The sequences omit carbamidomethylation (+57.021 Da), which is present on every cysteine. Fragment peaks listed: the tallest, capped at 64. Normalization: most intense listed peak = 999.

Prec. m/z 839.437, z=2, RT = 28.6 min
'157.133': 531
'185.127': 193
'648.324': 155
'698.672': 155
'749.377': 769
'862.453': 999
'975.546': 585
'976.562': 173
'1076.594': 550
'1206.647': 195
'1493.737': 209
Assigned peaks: y6 648.324, y7 749.377, y8 862.453, y9 975.546, y10 1076.594, y14 1493.737, b2 185.127, a2 157.133
Plausible peptides: {"AISSNETLLTTTAAER": 0.90}
Chemical formula: C69H120N20O28; Monoisotopic mass: 1676.8581 Da; Bond coverage: 6 of 15; Protein: serine--tRNA ligase (NEZAVI_LOCUS10648, A0A9P0HH46); Position in protein: 200-215; Protein's organism: Nezara viridula; Order not fixed by the main ion series: A1-I2, S3-E6, T11-R16

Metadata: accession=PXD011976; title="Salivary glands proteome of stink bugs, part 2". The sample was taken from Nezara viridula. Salivary gland proteomes of two phytophagous stink bugs, the invasive brown marmorated stink bug and the native southern green stink bug, were characterised by LC-MS/MS to compare salivary protein functions relevant to plant-insect interactions. This part of the dataset holds the southern green stink bug sample. The sample: material: salivary glands; sex and stage: mature female; extract: soluble protein extract, trypsin digest. Proteins were proteolysed with trypsin. Acquisition was done on Q Exactive Plus.